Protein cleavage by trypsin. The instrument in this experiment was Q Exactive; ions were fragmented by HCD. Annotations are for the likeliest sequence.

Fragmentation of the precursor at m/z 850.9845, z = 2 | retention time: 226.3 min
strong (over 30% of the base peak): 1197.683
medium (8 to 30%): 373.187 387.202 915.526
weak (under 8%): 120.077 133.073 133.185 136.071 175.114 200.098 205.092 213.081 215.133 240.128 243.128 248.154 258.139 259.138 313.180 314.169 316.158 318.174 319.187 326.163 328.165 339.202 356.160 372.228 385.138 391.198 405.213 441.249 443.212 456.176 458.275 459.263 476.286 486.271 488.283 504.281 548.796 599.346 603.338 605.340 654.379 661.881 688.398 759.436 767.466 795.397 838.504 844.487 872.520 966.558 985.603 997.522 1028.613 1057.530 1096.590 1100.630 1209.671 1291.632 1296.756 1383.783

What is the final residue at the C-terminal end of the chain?
Arginine (R)

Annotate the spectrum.
1197.68 is y11 | 387.20 is b4-H2O | 759.44 is y7 | 476.29 is a5 | 486.27 is b5-H2O | 985.60 is y9 | 872.52 is y8 | 405.21 is b4 | 1383.78 is y13 | 599.35 is y11(2+) | 1296.76 is y12 | 688.40 is y6 | 504.28 is b5 | 1100.63 is y10 | 314.17 is internal EAL | 488.28 is y4

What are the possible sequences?
FGLSVPDLLATVEALR - very high